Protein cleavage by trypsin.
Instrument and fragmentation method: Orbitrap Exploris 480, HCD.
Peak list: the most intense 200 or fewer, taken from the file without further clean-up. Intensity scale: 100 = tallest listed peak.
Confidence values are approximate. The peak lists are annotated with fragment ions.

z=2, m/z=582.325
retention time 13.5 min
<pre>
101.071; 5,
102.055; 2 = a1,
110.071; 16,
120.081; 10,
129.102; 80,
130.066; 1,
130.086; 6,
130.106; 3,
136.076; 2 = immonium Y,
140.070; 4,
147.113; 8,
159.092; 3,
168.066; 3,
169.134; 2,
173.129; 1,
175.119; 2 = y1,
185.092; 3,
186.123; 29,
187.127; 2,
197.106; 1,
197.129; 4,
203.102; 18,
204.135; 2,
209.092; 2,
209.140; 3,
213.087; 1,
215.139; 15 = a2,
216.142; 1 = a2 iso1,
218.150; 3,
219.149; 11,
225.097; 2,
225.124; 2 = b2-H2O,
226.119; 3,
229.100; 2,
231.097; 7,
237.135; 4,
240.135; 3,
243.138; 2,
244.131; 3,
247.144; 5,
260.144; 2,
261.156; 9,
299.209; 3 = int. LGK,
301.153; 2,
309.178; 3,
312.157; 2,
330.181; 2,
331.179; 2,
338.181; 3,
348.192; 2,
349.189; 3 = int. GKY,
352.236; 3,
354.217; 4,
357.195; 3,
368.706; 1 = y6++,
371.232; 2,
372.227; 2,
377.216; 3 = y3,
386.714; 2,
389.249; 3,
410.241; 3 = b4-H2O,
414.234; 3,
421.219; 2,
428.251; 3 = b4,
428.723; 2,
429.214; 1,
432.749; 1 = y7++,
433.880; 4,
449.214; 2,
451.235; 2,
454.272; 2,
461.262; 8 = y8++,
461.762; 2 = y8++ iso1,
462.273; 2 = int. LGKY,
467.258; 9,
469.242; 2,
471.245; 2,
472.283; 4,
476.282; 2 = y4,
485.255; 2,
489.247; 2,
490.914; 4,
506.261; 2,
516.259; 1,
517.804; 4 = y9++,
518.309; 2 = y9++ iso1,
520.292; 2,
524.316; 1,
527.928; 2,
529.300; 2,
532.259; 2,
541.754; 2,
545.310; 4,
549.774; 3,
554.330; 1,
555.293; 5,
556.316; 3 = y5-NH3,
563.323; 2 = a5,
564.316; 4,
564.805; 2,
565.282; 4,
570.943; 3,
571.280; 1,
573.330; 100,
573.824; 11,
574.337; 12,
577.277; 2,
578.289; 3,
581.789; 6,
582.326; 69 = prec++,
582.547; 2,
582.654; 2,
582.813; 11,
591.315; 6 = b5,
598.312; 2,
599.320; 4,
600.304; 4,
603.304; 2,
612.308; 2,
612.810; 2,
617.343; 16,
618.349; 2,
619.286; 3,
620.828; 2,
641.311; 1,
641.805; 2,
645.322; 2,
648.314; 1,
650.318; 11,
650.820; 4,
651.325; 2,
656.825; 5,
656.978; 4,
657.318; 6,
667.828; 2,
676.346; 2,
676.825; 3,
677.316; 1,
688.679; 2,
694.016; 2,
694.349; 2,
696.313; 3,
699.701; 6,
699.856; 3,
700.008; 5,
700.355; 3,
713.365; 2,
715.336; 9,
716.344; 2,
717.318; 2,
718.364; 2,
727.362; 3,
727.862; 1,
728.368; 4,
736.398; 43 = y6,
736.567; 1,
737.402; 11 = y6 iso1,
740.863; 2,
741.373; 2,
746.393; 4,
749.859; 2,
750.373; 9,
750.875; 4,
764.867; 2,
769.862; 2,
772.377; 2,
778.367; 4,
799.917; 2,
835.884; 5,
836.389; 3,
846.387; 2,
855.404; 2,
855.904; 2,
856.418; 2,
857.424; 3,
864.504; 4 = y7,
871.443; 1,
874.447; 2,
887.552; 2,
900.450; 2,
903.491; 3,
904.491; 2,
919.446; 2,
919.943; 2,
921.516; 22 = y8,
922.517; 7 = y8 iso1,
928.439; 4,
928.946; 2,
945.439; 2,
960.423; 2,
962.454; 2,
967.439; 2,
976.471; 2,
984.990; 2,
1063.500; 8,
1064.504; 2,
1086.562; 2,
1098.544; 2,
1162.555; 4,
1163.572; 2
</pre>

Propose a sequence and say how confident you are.
ELGKYPVTTR [99%]
Probable second peptide in the scan: TEKLGKDGWDVSHQEPMKNK (4+), giving 147.113: y1, 231.097: b2, 261.156: y2, 389.249: y3, 520.292: y4, 529.300: b5, 617.343: y5, 746.393: y6, 874.447: y7, 1098.544: y9